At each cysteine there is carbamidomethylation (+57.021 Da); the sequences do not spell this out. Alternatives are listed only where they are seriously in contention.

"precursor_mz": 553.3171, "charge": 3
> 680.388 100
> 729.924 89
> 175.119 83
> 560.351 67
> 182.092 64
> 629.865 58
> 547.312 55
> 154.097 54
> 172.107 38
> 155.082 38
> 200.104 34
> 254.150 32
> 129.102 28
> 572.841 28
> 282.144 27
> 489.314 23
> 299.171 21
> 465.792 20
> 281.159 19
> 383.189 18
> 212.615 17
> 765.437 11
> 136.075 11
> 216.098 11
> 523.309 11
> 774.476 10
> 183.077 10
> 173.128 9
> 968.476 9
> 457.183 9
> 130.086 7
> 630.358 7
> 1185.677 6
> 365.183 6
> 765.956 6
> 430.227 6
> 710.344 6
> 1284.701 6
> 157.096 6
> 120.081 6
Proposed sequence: QAVTNVDRTIASVKR
Match probability: 99%
Molecular formula: C69H124N24O23; Monoisotopic mass: 1656.9271 Da; Share of listed intensity explained: 76%; Cleavages seen: 11 of 14; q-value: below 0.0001; Precursor neutral mass: 1656.929 Da; Order taken from the database: T9-I10, S12-K14
Assignments: 175.119 y_1 +R; 489.314 y_4 +SVK; 560.351 y_5 +A; 774.476 y_7 +TI; 465.792 y_8++ +R; 523.309 y_9++ +D; 572.841 y_10++ +V; 629.865 y_11++ +N; 680.388 y_12++ +T; 729.924 y_13++ +V; 765.437 y_14++ +A; 200.104 b_2 +QA; 299.171 b_3 +V; 182.092 b_2-H2O; 183.077 b_2-NH3; 281.159 b_3-H2O; 282.144 b_3-NH3; 383.189 b_4-NH3; 710.344 b_7-H2O; 968.476 b_9-NH3; 172.107 a_2; 547.312 parent-H2O+++; 216.098 int. TN

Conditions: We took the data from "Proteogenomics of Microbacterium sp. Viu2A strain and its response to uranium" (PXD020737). The material is from Microbacterium sp. The sample: strain: Viu2A. Proteolysis was carried out with trypsin. MS used: Q Exactive HF.